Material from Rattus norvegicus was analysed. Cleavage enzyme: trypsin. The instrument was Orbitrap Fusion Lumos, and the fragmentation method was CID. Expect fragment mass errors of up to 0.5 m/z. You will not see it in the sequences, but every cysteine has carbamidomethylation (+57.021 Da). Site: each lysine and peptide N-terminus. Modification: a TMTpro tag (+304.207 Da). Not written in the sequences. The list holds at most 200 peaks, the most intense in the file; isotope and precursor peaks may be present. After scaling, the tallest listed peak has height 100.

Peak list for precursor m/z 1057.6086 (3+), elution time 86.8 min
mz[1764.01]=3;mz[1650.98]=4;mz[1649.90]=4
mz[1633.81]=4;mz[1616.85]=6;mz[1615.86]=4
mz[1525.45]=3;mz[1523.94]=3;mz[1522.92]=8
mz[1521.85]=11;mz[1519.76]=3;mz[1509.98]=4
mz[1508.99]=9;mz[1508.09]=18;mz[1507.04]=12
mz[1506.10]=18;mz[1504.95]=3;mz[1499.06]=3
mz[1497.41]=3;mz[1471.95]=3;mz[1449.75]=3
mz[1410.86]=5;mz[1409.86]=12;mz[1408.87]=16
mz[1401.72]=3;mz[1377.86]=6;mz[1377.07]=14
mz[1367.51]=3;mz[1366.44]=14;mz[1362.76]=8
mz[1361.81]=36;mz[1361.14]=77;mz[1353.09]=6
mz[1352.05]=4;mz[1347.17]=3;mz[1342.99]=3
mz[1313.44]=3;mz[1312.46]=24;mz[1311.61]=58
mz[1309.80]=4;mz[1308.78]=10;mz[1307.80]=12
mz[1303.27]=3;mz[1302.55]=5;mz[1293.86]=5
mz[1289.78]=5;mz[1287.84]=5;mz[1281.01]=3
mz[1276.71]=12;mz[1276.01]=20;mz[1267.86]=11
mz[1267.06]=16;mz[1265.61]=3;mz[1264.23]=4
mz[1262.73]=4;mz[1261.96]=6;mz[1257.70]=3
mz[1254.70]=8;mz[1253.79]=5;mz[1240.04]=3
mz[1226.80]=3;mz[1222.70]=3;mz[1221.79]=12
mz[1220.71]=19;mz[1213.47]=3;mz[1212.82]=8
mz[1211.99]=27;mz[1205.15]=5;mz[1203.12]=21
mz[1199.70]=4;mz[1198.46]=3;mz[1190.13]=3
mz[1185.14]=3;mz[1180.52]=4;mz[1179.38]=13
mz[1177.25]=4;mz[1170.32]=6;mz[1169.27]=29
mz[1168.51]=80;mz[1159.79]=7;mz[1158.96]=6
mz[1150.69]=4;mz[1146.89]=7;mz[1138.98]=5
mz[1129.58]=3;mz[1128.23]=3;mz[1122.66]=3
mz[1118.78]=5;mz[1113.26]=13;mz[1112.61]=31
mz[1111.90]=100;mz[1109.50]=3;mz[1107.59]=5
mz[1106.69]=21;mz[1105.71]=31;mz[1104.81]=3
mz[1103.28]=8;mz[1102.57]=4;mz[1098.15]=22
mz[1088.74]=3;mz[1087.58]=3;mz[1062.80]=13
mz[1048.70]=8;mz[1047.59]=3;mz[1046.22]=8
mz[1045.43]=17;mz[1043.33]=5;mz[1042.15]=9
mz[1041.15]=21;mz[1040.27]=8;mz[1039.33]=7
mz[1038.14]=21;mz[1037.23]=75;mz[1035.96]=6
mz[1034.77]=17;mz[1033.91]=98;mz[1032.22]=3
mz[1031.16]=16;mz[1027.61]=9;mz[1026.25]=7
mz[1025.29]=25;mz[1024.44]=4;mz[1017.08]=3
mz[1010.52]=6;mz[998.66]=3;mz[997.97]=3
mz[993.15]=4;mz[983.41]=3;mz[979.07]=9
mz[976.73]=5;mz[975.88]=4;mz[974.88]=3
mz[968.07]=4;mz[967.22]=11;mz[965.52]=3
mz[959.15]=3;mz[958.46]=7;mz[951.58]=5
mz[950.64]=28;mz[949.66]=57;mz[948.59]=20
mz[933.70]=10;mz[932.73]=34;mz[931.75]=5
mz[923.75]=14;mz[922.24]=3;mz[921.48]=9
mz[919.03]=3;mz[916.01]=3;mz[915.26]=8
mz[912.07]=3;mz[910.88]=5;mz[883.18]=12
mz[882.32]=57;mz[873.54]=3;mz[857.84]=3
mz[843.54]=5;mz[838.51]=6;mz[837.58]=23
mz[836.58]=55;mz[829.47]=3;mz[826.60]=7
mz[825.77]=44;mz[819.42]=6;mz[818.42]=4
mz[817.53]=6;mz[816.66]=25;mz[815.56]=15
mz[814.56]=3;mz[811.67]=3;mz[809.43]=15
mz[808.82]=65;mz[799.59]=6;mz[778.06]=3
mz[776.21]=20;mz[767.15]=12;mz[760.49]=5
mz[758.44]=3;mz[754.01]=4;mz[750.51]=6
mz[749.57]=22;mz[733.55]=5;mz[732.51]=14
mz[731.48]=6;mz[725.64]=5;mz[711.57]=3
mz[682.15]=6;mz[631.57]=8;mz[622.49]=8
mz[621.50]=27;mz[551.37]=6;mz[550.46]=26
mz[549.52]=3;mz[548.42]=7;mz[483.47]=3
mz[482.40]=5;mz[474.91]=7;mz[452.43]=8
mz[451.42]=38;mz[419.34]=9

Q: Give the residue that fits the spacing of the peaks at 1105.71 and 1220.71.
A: It works out to 115.00, which fits aspartate (D) (residue mass 115.03).

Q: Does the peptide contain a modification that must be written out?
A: Nope.

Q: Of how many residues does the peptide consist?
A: The peptide is 22 residues long.

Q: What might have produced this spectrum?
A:
#1 NPKPSETSTVLTSDGVLSQAVK - 99%

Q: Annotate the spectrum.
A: 451.42 [y1], 550.46 [y2], 621.50 [y3], 749.57 [y4], 836.58 [y5], 949.66 [y6], 1048.70 [y7], 1105.71 [y8], 1220.71 [y9], 1307.80 [y10], 1408.87 [y11], 1521.85 [y12], 1377.07 [y21^2], 419.34 [b1], 948.59 [b3], 631.57 [b6^2], 776.21 [b9^2], 1649.90 [b10], 825.77 [b10^2], 882.32 [b11^2], 932.73 [b12^2], 1033.91 [b14^2], 1111.90 [b16^2], 1168.51 [b17^2], 1211.99 [b18^2], 1276.01 [b19^2], 1311.61 [b20^2], 1361.14 [b21^2], 732.51 [y4-NH3], 1289.78 [y10-H2O], 1027.61 [b4-H2O], 923.75 [b12-H2O^2], 967.22 [b13-H2O^2], 452.43 [y1 iso1], 551.37 [y2 iso1], 622.49 [y3 iso1], 733.55 [y4-NH3 iso1], 750.51 [y4 iso1], 837.58 [y5 iso1], 950.64 [y6 iso1], 1106.69 [y8 iso1], 1221.79 [y9 iso1], 1308.78 [y10 iso1], 1409.86 [y11 iso1], 1522.92 [y12 iso1], 1650.98 [b10 iso1]

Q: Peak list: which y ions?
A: y1, y2, y3, y4, y5, y6, y7, y8, y9, y10, y11, y12 and y21.

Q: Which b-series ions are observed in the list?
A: b1, b3, b6, b9, b10, b11, b12, b14, b16, b17, b18, b19, b20 and b21.

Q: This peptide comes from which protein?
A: G-patch domain and KOW motifs-containing protein (Gpkow, G3V8Z3), residues 84 to 105.